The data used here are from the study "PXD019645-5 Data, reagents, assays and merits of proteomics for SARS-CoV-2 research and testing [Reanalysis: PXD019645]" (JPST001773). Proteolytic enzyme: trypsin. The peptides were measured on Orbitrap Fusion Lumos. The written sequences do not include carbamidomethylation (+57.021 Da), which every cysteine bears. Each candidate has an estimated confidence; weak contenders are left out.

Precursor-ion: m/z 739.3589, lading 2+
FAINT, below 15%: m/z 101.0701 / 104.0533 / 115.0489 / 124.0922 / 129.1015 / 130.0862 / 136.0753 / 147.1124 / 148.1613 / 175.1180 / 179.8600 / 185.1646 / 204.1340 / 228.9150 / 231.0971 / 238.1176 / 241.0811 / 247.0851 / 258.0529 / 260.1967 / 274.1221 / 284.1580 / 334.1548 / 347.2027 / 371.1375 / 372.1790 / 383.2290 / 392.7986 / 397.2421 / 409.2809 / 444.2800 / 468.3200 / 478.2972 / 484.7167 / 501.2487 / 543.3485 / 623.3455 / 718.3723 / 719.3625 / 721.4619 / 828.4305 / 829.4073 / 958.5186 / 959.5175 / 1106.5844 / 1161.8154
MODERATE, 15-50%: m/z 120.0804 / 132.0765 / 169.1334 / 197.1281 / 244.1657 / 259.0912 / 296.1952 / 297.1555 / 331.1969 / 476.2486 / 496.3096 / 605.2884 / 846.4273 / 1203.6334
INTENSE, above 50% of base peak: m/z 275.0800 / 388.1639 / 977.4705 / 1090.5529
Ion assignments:
y1 +R 175.1180
y3 +AT 347.2027
y4 +E 476.2486
y5 +E 605.2884
y6 +L 718.3723
y7 +Q 846.4273
y8 +M 977.4705
y9 +L 1090.5529
y10 +L 1203.6334
b2 +NC 275.0800
b3 +L 388.1639
b4 +L 501.2487
y7-NH3 829.4073
b2-NH3 258.0529
b3-NH3 371.1375
a2 247.0851
int EE-CO 231.0971
int EE-H2O 241.0811
int EE 259.0912
int CL 274.1221
immonium Q 101.0701
immonium M 104.0533
Possible peptides:
1. NCLLMQLEEATR - 99%
Theoretical neutral mass: 1476.7065 Da
Explained intensity: 56%
Bond coverage: 9 of 11
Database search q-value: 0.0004
Precursor neutral mass: 1476.703 Da
Residues whose order the peaks leave open: N1-C2, A10-T11